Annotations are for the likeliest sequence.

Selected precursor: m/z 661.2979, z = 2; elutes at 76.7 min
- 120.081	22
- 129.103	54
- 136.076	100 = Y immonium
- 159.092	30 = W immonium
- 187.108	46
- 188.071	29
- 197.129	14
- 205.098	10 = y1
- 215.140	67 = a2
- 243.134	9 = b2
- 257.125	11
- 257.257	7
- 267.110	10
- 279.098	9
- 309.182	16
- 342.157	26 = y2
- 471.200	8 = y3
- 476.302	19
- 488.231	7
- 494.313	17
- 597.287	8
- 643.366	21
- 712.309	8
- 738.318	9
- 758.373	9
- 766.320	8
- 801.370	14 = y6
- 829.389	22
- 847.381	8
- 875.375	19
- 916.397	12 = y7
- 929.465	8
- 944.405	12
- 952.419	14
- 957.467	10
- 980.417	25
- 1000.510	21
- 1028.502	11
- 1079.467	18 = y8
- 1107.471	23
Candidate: EIYDCKVEHW
How sure: firm, 99%
Modified residues: none
Elemental formula: C60H84N14O18S
Calculated monoisotopic mass: 1320.5809 Da
Mass error: +0.3 ppm
Share of listed intensity explained: 37%
Bond coverage: 6 of 9
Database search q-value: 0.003
Neutral mass: 1320.581 Da
Stretches of unproven order: E1-I2, C5-V7

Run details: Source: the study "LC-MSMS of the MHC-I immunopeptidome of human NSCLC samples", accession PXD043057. The sample was sourced from Homo sapiens. Sample conditions: material: lung tumor tissue; clinical group: non-small cell lung carcinoma; extract: MHC class I immunoprecipitation (W6/32), eluted peptides. Prep note: protease digestion skipped. Measurements were performed with orbitrap as the instrument.